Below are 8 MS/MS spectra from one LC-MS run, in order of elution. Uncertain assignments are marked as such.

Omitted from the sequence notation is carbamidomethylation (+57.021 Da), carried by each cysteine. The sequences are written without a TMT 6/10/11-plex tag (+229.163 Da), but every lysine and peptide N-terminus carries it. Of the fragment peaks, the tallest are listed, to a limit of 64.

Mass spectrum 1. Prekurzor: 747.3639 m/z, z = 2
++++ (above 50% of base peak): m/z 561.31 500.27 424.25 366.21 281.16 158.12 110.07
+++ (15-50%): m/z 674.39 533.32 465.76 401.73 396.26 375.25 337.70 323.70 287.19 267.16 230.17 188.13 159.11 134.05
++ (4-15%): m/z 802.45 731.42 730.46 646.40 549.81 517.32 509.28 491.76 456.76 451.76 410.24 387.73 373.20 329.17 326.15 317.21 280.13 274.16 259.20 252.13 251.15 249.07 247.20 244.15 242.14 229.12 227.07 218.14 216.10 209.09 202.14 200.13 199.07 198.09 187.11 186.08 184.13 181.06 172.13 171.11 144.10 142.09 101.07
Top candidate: GHHIGAQSVEDD
Confidence: near certain
Formula: C59[13C]4H97N18[15N]O23; Precursor neutral mass: 1492.713 Da
Labelled peaks:
y1	134.05
y2	249.07
b1	287.19
b2	424.25
b3	561.31
b4	674.39
b5	731.42
b6	802.45
b6++	401.73
b7++	465.76
b8++	509.28
b7-H2O++	456.76
b8-H2O++	500.27
b9-H2O++	549.81
a1	259.20
a2	396.26
a3	533.32
a4	646.40
internal-SV-CO	159.11
internal-IG	171.11
internal-SV	187.11
internal-QS-H2O	198.09
internal-QS	216.10
internal-VE	229.12
internal-HI	251.15
Imm-Q	101.07
Imm-H	110.07
whole tag	230.17

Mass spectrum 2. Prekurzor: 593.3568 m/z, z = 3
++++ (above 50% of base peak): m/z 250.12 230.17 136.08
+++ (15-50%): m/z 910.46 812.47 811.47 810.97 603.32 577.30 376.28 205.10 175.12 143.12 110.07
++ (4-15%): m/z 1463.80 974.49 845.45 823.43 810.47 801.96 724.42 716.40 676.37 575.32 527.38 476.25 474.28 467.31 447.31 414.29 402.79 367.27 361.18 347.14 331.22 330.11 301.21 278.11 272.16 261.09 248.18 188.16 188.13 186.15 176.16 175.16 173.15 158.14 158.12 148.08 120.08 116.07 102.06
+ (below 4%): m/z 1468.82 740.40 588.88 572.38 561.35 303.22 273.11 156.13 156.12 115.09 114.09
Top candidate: no peptide assigned
Precursor neutral mass: 1777.049 Da

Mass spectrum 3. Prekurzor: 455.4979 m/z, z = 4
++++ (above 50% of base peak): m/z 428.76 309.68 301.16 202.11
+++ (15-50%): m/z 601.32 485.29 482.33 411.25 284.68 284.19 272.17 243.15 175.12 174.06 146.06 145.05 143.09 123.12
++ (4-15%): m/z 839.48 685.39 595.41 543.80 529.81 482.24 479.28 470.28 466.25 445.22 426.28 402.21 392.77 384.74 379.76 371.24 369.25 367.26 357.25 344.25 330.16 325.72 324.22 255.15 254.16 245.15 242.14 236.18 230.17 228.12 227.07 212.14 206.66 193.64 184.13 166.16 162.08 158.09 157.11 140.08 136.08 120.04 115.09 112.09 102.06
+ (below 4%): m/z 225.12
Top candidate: RLIEDTEDW(+3.99)RPR
Confidence: very likely
Formula: C75[13C]4H128N23[15N]O25; Precursor neutral mass: 1817.962 Da
Labelled peaks:
y1	175.12
y2	272.17
y4++	309.68
y7++	482.24
b1++	193.64
b4++	371.24
b5++	428.76
b6++	479.28
b7++	543.80
b8++	601.32
y1-H2O	157.11
y1-NH3	158.09
y2-H2O	254.16
y2-NH3	255.15
y3-NH3	411.25
y4-NH3++	301.16
b2-NH3	482.33
b3-NH3	595.41
b5-NH3	839.48
b6-H2O++	470.28
Imm-E	102.06
Imm-R-NH3	112.09
whole tag	230.17

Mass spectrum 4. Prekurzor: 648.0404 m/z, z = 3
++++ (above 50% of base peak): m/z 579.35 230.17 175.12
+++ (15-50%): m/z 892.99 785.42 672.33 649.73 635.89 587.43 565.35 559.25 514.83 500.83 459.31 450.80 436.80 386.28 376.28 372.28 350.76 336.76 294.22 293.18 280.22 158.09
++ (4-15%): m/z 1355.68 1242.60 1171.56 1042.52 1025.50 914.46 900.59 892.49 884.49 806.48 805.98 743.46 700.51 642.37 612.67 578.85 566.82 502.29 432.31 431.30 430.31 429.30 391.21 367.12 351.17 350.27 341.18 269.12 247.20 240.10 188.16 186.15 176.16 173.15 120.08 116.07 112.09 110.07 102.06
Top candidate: KIAEQELLD(-18.01)ASER
Confidence: long shot
Not ruled out: KIAEQELLDASE(-18.01)R - long shot; KIAEQELLDAS(-18.01)ER - long shot
Precursor neutral mass: 1941.099 Da
Labelled peaks under the best match:
y1	175.12
y5	559.25
y6	672.33
y7	785.42
y8	914.46
y9	1042.52
y10	1171.56
y11	1242.60
y12	1355.68
b1	587.43
b1++	294.22
b2	700.51
b2++	350.76
b3++	386.28
b4	900.59
b4++	450.80
b5++	514.83
b6++	579.35
b7++	635.89
y1-NH3	158.09
y9-NH3	1025.50
precursor-NH3+++	642.37
Imm-E	102.06
Imm-R-NH3	112.09
whole tag	230.17

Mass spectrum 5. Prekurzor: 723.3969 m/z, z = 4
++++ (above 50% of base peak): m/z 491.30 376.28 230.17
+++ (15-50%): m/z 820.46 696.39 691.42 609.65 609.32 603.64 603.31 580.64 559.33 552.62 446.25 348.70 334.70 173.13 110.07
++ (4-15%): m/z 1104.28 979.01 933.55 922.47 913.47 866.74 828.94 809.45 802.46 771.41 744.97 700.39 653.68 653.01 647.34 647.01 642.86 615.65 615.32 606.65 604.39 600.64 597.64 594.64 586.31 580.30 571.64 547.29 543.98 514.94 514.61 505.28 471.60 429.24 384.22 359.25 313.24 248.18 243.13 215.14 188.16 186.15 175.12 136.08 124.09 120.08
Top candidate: SELHACKQENTSLLESLDK as its M+1 isotope
Confidence: near certain
Formula: C115[13C]12H212N29[15N]3O41S; Precursor neutral mass: 2889.558 Da (M+1 peak)
Labelled peaks:
y1	376.28
y2	491.30
y3	604.39
y4	691.42
y5	820.46
y6	933.55
b2	446.25
b3	559.33
b4	696.39
b4++	348.70
b5++	384.22
b7++	642.86
b8+++	471.60
b9++	771.41
b9+++	514.61
b10+++	552.62
b11+++	586.31
b12++	922.47
b12+++	615.32
b13++	979.01
b13+++	653.01
y1-NH3	359.25
y5-H2O	802.46
b12-H2O++	913.47
internal-EL-CO	215.14
internal-EL	243.13
Imm-H	110.07
whole tag	230.17
b9+++ isotope	514.94
b12+++ isotope	615.65

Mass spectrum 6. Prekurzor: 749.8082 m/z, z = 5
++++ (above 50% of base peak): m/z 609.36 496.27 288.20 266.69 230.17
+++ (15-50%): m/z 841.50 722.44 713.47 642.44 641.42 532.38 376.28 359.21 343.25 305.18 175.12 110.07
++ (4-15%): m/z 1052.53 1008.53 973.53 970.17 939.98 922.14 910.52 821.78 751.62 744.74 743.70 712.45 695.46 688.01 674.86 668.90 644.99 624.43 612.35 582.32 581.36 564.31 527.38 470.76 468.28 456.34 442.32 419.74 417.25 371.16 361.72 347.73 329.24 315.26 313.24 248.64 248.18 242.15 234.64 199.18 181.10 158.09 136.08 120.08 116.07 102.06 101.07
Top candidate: EHIIIQW(+15.99)TKPESDGGNEISNYLVDKR
Confidence: long shot
Not ruled out: EHIIIQWTKP(+15.99)ESDGGNEISNYLVDKR - long shot
Precursor neutral mass: 3744.005 Da
Labelled peaks under the best match:
y1	175.12
y2	532.38
y2++	266.69
y8++	612.35
y9++	668.90
y22+++	1008.53
b1	359.21
b2	496.27
b2++	248.64
b3	609.36
b3++	305.18
b4	722.44
b4++	361.72
y1-NH3	158.09
y15-NH3++	939.98
y17-H2O++	1052.53
a2	468.28
a3	581.36
internal-IQ	242.15
Imm-Q	101.07
Imm-E	102.06
Imm-H	110.07
Imm-Y	136.08
whole tag	230.17

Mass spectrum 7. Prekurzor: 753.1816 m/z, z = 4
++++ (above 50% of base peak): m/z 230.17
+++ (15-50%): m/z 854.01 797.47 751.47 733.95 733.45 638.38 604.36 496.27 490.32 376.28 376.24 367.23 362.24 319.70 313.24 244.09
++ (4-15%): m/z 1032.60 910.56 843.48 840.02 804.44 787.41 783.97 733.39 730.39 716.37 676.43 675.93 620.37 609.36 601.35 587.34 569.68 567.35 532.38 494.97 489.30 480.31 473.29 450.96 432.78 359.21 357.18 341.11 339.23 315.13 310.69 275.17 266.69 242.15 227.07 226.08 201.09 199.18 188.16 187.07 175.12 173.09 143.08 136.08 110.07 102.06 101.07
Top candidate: HLSAILEKDQLIQDAAAENNK as its M+1 isotope
Confidence: near certain
Formula: C123[13C]12H225N32[15N]3O41; Precursor neutral mass: 3008.697 Da (M+1 peak)
Labelled peaks:
y1	376.28
y2	490.32
y3	604.36
y5	804.44
b1	367.23
b2	480.31
b3	567.35
b4	638.38
b4++	319.70
b5	751.47
b5++	376.24
b6++	432.78
b8++	675.93
b8+++	450.96
b9+++	489.30
b10++	797.47
b11++	854.01
b11+++	569.68
b12++	910.56
y2-NH3	473.29
y3-NH3	587.34
y4-NH3	716.37
y5-NH3	787.41
b3-H2O++	275.17
b4-H2O	620.37
b4-H2O++	310.69
a1	339.23
internal-AA	143.08
internal-AE-CO	173.09
internal-DA	187.07
internal-AE	201.09
internal-QL	242.15
internal-DQ	244.09
internal-QDA	315.13
internal-DQL	357.18
internal-KDQ	601.35
internal-EKDQ	730.39
Imm-Q	101.07
Imm-E	102.06
Imm-H	110.07
whole tag	230.17
b8++ isotope	676.43

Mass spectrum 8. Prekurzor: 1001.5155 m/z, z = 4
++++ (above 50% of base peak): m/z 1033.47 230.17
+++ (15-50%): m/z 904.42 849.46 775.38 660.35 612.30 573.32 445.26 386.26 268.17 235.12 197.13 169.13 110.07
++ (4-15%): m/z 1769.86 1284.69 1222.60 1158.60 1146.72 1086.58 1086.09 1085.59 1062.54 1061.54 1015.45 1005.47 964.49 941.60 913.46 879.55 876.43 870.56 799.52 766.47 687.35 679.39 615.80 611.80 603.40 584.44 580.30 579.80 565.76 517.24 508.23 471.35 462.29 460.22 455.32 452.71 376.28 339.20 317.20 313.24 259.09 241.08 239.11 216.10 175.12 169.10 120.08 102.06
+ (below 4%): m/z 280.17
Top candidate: SQQSDEEPVAASQLLKPHTTSSPPDM(+15.99)SPFFLR as its M+1 isotope
Confidence: very likely
Formula: C170[13C]8H279N43[15N]2O57S; Precursor neutral mass: 4002.033 Da (M+1 peak)
Labelled peaks:
y1	175.12
y5	679.39
y7	913.46
y10	1222.60
y10++	611.80
b1	317.20
b2	445.26
b3	573.32
b4	660.35
b5	775.38
b6	904.42
b7	1033.47
b16++	1085.59
y7-CH4SO	849.46
y8-CH4SO	964.49
y9-CH4SO	1061.54
y10-CH4SO	1158.60
y10-CH4SO++	579.80
b7-H2O	1015.45
a6	876.43
a7	1005.47
internal-PVA	268.17
internal-PVAA	339.20
internal-LLK	584.44
Imm-E	102.06
Imm-H	110.07
Imm-F	120.08
whole tag	230.17
y10-CH4SO++ isotope	580.30
y10++ isotope	612.30
y9-CH4SO isotope	1062.54
b16++ isotope	1086.09

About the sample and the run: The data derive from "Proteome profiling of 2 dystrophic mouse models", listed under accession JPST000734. Organism(s): Mus musculus. Proteome profiling of tibialis anterior muscle from wild-type C57BL/6 mice and two dystrophin-deficient Duchenne muscular dystrophy models (mdx and mdx52) at three ages, with three mice per group. Each age was analysed as one TMT10 set containing all three genotypes, then fractionated by peptide isoelectric focusing. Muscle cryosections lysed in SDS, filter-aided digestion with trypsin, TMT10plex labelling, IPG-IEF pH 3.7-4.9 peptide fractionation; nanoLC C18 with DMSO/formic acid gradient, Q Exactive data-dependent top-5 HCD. The sample: strain: C57BL/6 background; material: tibialis anterior muscle; health: mixed: healthy and Duchenne muscular dystrophy models; time: 16 weeks of age; multiplexed genotypes: wild type, mdx, mdx52 (3 mice each); fraction: IEF fraction 72. Cleavage enzyme: trypsin. Mass spectrometer Q Exactive, fragmentation HCD.